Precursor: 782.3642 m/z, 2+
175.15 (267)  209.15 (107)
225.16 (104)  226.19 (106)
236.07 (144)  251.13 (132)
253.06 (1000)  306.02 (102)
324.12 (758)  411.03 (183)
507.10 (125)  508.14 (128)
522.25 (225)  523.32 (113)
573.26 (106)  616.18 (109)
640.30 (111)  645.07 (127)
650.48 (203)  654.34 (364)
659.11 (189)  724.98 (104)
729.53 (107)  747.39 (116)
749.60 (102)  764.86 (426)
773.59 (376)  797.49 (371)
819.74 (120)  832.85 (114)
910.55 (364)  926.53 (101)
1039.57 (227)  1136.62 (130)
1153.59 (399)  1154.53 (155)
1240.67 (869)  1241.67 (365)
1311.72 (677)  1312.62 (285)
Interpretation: DHASNELFQAFER 0.99
PTMs: none | Formula: C68H98N20O23 | Calculated monoisotopic mass: 1562.7114 Da | Precursor mass error: +1.6 ppm | Matched intensity: 77% | Cleavages seen: 10 of 12 | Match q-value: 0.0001 | Residues the ladder does not order: A10-E12
Labelled peaks:
- y1, 175.15
- y4, 522.25
- y5, 650.48
- y6, 797.49
- y7, 910.55
- y8, 1039.57
- y9, 1153.59
- y10, 1240.67
- y11, 1311.72
- y12++, 724.98
- b2, 253.06
- b3, 324.12
- b6, 654.34
- y9-NH3, 1136.62
- b2-NH3, 236.07
- b3-H2O, 306.02
- b5-H2O, 507.10
- b5-NH3, 508.14
- a2, 225.16
- precursor-H2O++, 773.59
- y9 isotope, 1154.53
- y10 isotope, 1241.67
- y11 isotope, 1312.62

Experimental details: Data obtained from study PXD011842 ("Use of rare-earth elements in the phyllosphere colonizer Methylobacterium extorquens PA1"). The sample originates from Methylorubrum extorquens PA1. Experimental condition: strain: PA1; material: bacterial cells. Peptides were produced with trypsin as the protease. The spectra come from Orbitrap Fusion, and fragmentation was by HCD. The fragment scans are low resolution (about ±0.5 m/z).